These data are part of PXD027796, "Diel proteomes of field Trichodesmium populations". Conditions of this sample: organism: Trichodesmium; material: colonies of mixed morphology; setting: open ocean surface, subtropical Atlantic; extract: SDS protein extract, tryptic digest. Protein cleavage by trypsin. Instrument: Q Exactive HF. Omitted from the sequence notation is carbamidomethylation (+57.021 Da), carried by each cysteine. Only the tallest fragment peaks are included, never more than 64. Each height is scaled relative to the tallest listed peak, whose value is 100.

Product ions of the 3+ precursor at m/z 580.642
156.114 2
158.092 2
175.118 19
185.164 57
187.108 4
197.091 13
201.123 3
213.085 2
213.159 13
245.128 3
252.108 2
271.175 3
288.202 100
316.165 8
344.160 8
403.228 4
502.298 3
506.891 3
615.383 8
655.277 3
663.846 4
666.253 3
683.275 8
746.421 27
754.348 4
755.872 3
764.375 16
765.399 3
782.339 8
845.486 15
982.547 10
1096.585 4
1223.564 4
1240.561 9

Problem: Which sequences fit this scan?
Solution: IVSGGTENHVMLVDLR (secure)

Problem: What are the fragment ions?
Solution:
- y1, 175.118
- y2, 288.202
- y3, 403.228
- y4, 502.298
- y5, 615.383
- y6, 746.421
- y7, 845.486
- y8, 982.547
- y9, 1096.585
- y11^2+, 663.846
- y14^2+, 764.375
- b2, 213.159
- y1-NH3, 158.092
- y2-NH3, 271.175
- y14-NH3^2+, 755.872
- a2, 185.164
- internal VS, 187.108
- internal NH, 252.108

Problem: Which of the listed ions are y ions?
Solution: y1, y2, y3, y4, y5, y6, y7, y8, y9, y11 and y14.

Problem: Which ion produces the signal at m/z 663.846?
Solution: The ion at m/z 663.846 is y11^2+, corresponding to the last 11 residues (TENHVMLVDLR), charge 2+.

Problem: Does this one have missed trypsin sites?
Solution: Missed sites: 0.

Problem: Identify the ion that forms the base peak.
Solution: Peak m/z 288.202 -> y2: the last 2 residues (LR), charge 1+.